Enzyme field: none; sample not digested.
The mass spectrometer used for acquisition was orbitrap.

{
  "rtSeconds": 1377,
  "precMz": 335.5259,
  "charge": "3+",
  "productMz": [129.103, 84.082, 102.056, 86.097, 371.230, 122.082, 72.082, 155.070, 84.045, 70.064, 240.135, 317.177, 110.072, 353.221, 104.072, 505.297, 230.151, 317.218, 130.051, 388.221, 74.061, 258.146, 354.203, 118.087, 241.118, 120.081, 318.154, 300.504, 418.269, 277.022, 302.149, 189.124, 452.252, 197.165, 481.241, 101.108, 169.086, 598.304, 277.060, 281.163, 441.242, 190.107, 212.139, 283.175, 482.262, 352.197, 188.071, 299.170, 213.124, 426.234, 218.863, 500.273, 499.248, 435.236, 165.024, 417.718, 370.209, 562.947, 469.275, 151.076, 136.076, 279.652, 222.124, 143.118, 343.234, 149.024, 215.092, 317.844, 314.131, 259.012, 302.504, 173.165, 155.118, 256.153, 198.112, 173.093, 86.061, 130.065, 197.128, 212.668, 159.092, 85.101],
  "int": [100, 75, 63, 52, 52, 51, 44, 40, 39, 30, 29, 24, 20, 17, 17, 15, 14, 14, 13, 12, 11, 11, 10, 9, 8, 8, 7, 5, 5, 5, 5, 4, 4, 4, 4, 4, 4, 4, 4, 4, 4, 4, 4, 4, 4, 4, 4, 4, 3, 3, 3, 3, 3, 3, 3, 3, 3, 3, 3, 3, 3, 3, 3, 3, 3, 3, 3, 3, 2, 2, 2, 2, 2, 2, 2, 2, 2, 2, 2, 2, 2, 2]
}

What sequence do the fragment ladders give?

With a charge of 3+, the precursor at m/z 335.5259 amounts to 1003.556 Da as a neutral molecule.

y ions read from the C-terminal end; the starting point is water plus a proton (19.018):
y1 118.087: +99.069 = V
y2 189.124: +71.037 = A
y3 317.218: +128.094 = K
y4 418.269: +101.051 = T
y5 505.297: +87.028 = S
Subtracting the last y ion from MH+: 499.27 = unidentified residues

b ions in order from the N-terminus, measured from a proton (1.007):
b2 258.146: +257.139 = a gap that may be E + K, or R + T (this step gives no order)
b3 371.230: +113.084 = L/I
b4 500.273: +129.043 = E

Putting the steps together: {257.139}LESTKAV. This is not a full sequence. L = Leu or Ile.

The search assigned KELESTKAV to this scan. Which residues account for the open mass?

257.139 = KE (calculated 257.138)
The peptide's calculated mass is 1003.555 Da.

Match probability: 99%
Matched peaks: V immonium at 72.082; T immonium at 74.061; E-H2O immonium at 84.045; K-NH3 immonium at 84.082; L/I immonium at 86.097; a1 at 101.108; E immonium at 102.056; y1 at 118.087; y2 at 189.124; a2 at 230.151; b2-H2O at 240.135; b2-NH3 at 241.118; b2 at 258.146; y3 at 317.218; a3 at 343.234; b3-H2O at 353.221; b3-NH3 at 354.203; b3 at 371.230; internal STKA at 388.221; y4 at 418.269; b8-H2O(2+) at 435.236; b4-H2O at 482.262; b4 at 500.273; y5 at 505.297